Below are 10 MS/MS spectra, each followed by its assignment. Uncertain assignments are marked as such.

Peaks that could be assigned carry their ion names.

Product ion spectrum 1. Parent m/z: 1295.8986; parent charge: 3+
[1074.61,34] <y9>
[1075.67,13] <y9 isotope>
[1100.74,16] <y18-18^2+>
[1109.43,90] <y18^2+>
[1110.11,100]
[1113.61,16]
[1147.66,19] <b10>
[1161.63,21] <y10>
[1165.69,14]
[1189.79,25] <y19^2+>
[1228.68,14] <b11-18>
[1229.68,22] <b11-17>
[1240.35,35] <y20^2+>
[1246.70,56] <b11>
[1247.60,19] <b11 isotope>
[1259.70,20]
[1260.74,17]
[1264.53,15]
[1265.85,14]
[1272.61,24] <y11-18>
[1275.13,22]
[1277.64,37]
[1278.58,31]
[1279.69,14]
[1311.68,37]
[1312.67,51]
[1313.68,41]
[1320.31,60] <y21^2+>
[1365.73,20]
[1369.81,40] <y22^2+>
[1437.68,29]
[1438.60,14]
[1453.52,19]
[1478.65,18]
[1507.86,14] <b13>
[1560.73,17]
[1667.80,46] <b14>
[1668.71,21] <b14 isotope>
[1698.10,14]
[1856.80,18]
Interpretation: IDDIYGDQNLVC[Carbamidomethyl]TC[Carbamidomethyl]PPMEM[Oxidation]YYESPFVDELAQR isolated at M+1
Match probability: 0.50
Also possible: IDDIYGDQNLVC[Carbamidomethyl]TC[Carbamidomethyl]PPM[Oxidation]EMYYESPFVDELAQR isolated at M+1 0.40
The site of the modification is ambiguous.

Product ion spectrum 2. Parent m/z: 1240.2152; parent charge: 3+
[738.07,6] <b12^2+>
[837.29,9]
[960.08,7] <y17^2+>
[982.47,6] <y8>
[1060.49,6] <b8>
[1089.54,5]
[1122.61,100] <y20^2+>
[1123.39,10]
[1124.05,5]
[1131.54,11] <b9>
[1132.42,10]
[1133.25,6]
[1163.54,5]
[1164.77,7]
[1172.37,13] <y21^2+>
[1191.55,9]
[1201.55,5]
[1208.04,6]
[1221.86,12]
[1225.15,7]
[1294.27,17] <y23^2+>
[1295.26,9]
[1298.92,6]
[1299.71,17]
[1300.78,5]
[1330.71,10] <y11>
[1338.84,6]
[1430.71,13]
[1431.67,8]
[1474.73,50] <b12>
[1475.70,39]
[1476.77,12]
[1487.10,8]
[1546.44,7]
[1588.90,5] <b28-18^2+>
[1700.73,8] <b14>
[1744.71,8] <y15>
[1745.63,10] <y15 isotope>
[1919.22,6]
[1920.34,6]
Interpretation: WDEIRDMNAPFVPEVSSPTDTSNFDVDESDFR isolated at M+1
Match probability: 0.90
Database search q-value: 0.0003

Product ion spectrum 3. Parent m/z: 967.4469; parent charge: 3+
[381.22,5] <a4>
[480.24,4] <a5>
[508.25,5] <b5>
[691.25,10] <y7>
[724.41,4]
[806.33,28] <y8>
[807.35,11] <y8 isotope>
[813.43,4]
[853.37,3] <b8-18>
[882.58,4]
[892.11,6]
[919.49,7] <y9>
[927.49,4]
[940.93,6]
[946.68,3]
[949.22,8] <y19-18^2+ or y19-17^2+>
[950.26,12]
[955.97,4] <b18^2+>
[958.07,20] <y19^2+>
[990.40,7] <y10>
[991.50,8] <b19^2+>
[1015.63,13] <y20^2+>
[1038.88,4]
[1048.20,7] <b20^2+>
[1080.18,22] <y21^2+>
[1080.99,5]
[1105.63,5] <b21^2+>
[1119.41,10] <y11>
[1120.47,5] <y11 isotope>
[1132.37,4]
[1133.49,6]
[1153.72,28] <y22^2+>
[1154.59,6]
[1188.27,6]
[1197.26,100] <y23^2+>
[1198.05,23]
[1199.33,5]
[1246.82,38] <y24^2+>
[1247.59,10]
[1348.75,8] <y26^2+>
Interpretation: GFGFVSFEDPEAAEKAVEALN[Deamidated]GNDNSGK
Match probability: 0.85
Also possible: something else 0.15
Mass error: +1.4 ppm | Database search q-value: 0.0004

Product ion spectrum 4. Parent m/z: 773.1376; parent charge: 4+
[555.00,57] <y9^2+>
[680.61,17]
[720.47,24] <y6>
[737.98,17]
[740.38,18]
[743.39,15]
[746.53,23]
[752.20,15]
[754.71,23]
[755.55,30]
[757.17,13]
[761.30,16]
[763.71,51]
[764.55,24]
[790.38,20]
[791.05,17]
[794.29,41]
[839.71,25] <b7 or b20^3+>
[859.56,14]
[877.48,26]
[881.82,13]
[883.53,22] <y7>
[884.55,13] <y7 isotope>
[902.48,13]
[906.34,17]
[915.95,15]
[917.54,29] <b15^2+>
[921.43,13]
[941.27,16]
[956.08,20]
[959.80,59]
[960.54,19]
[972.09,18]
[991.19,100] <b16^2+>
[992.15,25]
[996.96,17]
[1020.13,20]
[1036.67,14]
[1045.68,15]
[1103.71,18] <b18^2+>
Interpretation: LHHQLIPQQAYYEPDFPQYFIDGLR isolated at M+1
Match probability: 0.75
Also possible: something else 0.25

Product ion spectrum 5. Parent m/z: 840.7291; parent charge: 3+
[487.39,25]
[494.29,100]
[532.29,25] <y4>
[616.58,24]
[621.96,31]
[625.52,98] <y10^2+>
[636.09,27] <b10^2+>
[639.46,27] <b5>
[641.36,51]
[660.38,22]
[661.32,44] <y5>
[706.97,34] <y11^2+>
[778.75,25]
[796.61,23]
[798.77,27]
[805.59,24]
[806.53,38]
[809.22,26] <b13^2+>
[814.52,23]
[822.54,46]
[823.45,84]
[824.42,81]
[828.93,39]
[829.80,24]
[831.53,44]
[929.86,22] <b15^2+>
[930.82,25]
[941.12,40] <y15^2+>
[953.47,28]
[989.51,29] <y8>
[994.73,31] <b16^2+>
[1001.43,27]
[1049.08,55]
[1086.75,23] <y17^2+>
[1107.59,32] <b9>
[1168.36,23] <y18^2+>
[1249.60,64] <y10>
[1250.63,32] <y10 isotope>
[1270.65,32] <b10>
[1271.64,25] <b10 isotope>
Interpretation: ALYKYPQNEYPYSQLENENR isolated at M+1
Match probability: 0.65
Also possible: ALYKYPQN[Deamidated]EYPYSQLENENR 0.15; ALYKYPQNEYPYSQ[Deamidated]LENENR 0.05; something else 0.15

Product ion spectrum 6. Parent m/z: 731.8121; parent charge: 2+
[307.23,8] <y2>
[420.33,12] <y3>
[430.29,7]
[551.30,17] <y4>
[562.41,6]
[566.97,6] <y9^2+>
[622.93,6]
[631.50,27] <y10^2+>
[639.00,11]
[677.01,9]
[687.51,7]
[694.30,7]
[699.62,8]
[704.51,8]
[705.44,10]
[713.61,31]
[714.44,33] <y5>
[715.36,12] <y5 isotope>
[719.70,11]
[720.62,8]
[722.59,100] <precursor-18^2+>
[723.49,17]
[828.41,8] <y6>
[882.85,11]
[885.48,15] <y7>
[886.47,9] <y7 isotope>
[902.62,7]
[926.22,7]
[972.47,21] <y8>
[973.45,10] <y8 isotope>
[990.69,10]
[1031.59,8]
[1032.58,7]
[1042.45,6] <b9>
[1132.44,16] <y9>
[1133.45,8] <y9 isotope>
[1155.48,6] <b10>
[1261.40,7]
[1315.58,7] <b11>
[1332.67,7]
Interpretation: SLEC[Carbamidomethyl]SGNYMLC[Carbamidomethyl]K isolated at M+1
Match probability: 0.99
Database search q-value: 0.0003

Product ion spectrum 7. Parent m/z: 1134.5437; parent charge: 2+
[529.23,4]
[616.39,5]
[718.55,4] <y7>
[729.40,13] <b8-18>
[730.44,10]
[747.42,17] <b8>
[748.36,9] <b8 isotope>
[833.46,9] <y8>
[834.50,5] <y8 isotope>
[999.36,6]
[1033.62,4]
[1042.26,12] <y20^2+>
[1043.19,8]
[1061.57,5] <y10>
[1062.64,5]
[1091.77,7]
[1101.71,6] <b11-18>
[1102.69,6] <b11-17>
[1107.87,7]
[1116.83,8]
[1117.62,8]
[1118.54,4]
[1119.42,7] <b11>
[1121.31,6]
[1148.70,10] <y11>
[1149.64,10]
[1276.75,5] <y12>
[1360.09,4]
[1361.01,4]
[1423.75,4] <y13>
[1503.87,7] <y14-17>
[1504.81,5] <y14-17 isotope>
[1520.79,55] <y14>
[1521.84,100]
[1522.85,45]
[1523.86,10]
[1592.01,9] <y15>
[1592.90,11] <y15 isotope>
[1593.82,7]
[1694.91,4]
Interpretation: ALSMGDTAPFQSDIDQASSVVK isolated at M+1
Match probability: 0.90

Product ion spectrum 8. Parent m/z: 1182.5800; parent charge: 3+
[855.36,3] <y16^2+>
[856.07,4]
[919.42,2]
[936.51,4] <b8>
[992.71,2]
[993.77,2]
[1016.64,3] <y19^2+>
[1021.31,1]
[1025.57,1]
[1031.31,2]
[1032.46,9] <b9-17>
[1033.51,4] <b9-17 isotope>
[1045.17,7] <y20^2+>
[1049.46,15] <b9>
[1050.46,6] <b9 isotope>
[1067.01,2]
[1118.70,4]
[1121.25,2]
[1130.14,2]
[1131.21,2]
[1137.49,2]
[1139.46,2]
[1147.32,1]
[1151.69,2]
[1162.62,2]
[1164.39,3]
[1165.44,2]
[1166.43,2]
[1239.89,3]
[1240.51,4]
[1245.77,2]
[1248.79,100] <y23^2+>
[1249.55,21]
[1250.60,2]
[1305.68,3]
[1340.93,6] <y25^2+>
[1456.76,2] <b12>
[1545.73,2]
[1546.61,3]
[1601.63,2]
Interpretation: FIDNEFVAIPYFGPPQPGINDNEENSPSLPVK isolated at M+1
Match probability: 0.75
Also possible: something else 0.25

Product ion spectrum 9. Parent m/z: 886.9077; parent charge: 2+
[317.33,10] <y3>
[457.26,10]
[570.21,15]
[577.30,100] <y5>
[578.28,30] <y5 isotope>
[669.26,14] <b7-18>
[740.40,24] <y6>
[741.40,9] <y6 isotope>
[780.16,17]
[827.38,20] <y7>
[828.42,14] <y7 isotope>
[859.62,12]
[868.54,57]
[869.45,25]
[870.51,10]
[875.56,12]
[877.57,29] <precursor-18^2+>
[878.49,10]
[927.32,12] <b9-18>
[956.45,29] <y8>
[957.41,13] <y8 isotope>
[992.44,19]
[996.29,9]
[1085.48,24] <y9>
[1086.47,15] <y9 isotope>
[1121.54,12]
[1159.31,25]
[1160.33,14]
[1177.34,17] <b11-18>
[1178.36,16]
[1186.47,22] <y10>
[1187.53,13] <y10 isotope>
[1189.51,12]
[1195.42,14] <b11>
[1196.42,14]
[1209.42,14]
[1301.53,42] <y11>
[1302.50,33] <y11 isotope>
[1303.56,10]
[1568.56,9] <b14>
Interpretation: ENGGIDTEESYPYLGK isolated at M+1
Match probability: 0.99
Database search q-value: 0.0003

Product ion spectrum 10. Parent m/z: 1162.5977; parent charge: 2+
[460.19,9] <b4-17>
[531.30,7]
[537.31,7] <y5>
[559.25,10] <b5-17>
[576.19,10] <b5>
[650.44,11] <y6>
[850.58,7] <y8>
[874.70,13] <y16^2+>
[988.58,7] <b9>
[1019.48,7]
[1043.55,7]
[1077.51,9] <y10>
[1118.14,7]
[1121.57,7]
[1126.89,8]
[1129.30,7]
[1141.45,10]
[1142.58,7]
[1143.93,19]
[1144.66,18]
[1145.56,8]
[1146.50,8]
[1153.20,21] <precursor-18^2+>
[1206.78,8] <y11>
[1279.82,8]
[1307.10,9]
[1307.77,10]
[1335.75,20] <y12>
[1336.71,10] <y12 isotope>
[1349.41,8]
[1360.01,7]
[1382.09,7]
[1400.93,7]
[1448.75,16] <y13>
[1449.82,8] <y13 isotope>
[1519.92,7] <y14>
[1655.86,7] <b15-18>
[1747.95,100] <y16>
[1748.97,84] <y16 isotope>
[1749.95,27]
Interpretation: QGQYVPMAIEEQVTVIYAGVK isolated at M+1
Match probability: 0.70
Also possible: Q[Deamidated]GQYVPMAIEEQVTVIYAGVK 0.10; QGQ[Deamidated]YVPMAIEEQVTVIYAGVK 0.10; something else 0.10

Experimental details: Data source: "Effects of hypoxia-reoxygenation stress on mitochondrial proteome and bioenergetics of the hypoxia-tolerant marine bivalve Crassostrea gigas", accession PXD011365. Sample organism: Magallana gigas. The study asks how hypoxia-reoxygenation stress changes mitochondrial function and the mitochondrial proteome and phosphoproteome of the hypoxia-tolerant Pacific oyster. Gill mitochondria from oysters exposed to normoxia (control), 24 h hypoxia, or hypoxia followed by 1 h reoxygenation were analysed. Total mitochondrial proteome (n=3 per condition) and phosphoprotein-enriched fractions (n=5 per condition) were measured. Peptides were generated by digestion with trypsin. Expect fragment mass errors of up to 0.5 m/z.